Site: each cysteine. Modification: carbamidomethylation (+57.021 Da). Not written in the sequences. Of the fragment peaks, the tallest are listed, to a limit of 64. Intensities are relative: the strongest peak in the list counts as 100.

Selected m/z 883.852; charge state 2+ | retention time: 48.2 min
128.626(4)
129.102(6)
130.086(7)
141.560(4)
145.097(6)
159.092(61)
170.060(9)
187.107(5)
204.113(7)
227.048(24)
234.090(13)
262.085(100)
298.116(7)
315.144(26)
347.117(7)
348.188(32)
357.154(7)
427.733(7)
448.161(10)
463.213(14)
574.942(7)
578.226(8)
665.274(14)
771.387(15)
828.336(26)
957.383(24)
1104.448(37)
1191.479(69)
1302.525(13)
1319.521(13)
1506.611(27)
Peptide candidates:
1) TCWQSFEYSDDGGSK, probability 0.99
Mods: only the fixed ones; Share of listed intensity explained: 73%; Bond coverage: 9 of 14; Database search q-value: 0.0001; Organism: Helicobacter pylori; Observed mass: 1765.689 Da
Ion assignments:
y1-18: 129.102
y1-17: 130.086
immonium W: 159.092
a2: 234.090
b2: 262.085
int. WQ: 315.144
int. CW: 347.117
y4: 348.188
b3: 448.161
y5: 463.213
y7: 665.274
y8: 828.336
y9: 957.383
y10: 1104.448
y11: 1191.479

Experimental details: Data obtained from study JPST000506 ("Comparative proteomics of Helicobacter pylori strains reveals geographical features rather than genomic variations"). Conditions of this sample: organism: Helicobacter pylori. The peptides result from digestion with trypsin.